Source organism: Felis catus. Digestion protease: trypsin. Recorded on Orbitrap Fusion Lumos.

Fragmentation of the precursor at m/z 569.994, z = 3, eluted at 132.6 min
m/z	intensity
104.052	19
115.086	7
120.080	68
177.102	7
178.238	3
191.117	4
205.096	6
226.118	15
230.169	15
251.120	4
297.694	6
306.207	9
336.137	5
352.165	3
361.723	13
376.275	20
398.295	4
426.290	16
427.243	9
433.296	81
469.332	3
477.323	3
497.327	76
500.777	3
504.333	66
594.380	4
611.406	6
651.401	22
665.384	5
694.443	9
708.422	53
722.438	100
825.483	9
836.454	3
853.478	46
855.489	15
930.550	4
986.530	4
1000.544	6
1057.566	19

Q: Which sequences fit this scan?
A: [+229.1629]-PVAPQMFGFAGK[+229.1629] 0.99

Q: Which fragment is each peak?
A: 104.052 imm(M), 120.080 imm(F), 177.102 int FG-CO, 205.096 int FG, 226.118 int PQ, 230.169 cleaved tag, 336.137 int MFG, 352.165 int FGF, 376.275 y1, 398.295 a2, 426.290 b2, 433.296 y2, 469.332 a3, 497.327 b3, 504.333 y3, 594.380 b4, 651.401 y4, 694.443 a5, 708.422 y5, 722.438 b5, 825.483 a6, 836.454 b6-NH3, 853.478 b6, 855.489 y6, 986.530 y7, 1000.544 b7, 1057.566 b8

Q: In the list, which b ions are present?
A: b2, b3, b4, b5, b6, b7 and b8.

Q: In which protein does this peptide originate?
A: Sterol carrier protein 2 (SCP2, A0ABI7ZBT2), residues 175 to 186.